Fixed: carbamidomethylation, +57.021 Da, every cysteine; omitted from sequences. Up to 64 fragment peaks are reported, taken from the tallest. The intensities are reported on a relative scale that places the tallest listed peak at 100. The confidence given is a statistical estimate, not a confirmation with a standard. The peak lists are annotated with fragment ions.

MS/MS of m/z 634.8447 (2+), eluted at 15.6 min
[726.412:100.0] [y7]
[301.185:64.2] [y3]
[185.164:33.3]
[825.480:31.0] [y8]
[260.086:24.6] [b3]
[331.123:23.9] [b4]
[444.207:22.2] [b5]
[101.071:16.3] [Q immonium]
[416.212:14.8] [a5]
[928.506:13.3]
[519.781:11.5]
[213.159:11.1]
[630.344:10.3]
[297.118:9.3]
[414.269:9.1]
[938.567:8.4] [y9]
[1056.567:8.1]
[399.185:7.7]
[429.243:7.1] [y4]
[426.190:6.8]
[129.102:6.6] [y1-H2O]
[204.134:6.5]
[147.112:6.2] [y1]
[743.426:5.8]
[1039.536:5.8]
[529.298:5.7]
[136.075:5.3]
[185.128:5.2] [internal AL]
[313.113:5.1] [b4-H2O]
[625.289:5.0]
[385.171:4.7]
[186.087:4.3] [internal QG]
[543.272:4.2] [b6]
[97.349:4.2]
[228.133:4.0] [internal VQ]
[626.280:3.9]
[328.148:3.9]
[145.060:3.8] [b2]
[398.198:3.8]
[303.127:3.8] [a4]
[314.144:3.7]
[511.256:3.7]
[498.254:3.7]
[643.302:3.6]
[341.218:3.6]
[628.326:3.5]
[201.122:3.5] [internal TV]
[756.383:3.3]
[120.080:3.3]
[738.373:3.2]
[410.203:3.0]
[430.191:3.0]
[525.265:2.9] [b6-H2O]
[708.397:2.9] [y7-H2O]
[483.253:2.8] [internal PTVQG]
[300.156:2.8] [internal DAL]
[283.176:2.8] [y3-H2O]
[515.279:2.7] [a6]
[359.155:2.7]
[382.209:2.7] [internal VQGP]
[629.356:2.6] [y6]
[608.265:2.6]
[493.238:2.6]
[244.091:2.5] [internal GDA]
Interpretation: SGDALVPTVQGPK
Estimated probability: 95%
PTMs: none; Theoretical neutral mass: 1267.6772 Da; Explained intensity: 63%; Species: Canis lupus
Another precursor seems to contribute: LVQGQLTDIPGK/2 at m/z 634.87, with 204.134 (y2), 213.159 (b2), 341.218 (b3), 414.269 (y4), 529.298 (y5), 630.344 (y6), 743.426 (y7), 928.506 (y9), 1056.567 (y10)

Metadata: This sample is of Canis lupus lupus origin. Experimental condition: material: periodontal ligament stem cells. Enzyme used for proteolysis: trypsin. Instrument for these spectra: Q Exactive.